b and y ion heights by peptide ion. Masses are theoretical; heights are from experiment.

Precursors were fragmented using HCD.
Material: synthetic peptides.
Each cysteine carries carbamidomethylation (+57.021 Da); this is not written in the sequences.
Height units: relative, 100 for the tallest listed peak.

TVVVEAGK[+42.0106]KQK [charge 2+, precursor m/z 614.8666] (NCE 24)
[
147.11(7) y1
201.12(49) b2
275.17(4) y2
300.19(43) b3
399.26(12) b4
403.27(3) y3
415.74(3) y7(2+)
465.27(25) y8(2+)
514.81(100) y9(2+)
528.30(4) b5
564.34(8) y10(2+)
573.37(2) y4
630.39(18) y5
701.43(29) y6
826.47(7) b8
830.47(47) y7
929.54(57) y8
1028.61(46) y9
1082.62(10) b10
]

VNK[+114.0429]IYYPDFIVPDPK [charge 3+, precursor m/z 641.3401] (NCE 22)
[
147.11(3) y1
214.12(10) b2
244.17(67) y2
366.71(3) b5(2+)
408.24(5) y7(2+)
448.24(9) b6(2+)
456.25(50) y4
496.76(4) b7(2+)
514.28(100) y9(2+)
554.28(9) b8(2+)
555.31(46) y5
569.34(12) b4
595.81(22) y10(2+)
627.81(20) b9(2+)
668.40(34) y6
677.34(4) y11(2+)
684.35(14) b10(2+)
732.40(25) b5
733.88(9) y12(2+)
815.47(26) y7
854.95(28) y13(2+)
895.47(72) b6
911.97(13) y14(2+)
930.49(21) y8
1027.55(55) y9
1107.55(13) b8
1254.62(12) b9
1367.70(5) b10
1466.76(4) y12
]

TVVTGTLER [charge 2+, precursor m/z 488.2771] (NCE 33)
[
175.12(18) y1
201.12(48) b2
300.19(3) b3
304.16(2) y2
417.25(2) y3
518.29(3) y4
575.31(29) y5
676.36(65) y6
775.43(100) y7
]

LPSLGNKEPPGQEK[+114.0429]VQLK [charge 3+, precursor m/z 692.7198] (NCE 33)
[
147.11(41) y1
211.14(15) b2
260.20(12) y2
298.18(17) b3
388.26(14) y3
487.32(11) y4
570.82(19) y9(2+)
619.35(84) y10(2+)
729.46(16) y5
833.45(17) y14(2+)
858.50(20) y6
889.99(16) y15(2+)
933.51(48) y16(2+)
982.03(15) y17(2+)
1043.58(22) y8
1140.64(37) y9
1237.69(100) y10
1366.73(13) y11
]

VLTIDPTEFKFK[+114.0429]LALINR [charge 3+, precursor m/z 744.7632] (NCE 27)
[
175.12(4) y1
213.16(24) b2
289.16(2) y2
314.21(16) b3
402.25(3) y3
515.33(2) y4
542.32(4) b5
586.37(4) y5
682.41(6) y10(2+)
699.45(4) y6
746.94(3) y11(2+)
797.46(4) y12(2+)
845.99(100) y13(2+)
903.50(75) y14(2+)
960.04(28) y15(2+)
1010.56(86) y16(2+)
1067.11(6) y17(2+)
1088.66(5) y8
]

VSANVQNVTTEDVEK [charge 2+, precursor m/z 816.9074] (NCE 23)
[
147.11(10) y1
187.11(10) b2
258.14(7) b3
276.16(14) y2
372.19(41) b4
375.22(7) y3
471.26(41) b5
490.25(17) y4
599.31(17) b6
619.29(10) y5
631.32(3) y11(2+)
688.34(10) y12(2+)
713.36(7) b7
720.34(21) y6
723.86(28) y13(2+)
767.37(10) y14(2+)
812.43(17) b8
821.39(76) y7
920.46(24) y8
1034.50(62) y9
1143.56(3) b11
1162.56(100) y10
1261.63(24) y11
1375.67(14) y12
]

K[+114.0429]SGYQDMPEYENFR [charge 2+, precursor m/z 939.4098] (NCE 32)
[
175.12(6) y1
322.19(3) y2
330.18(10) b2
387.20(5) b3
436.23(11) y3
550.26(8) b4
565.27(7) y4
678.32(4) b5
728.34(15) y5
793.35(5) b6
857.38(5) y6
924.39(8) b7
954.43(100) y7
1085.47(49) y8
1200.50(34) y9
1328.56(25) y10
1491.62(6) y11
1548.64(29) y12
1635.67(19) y13
]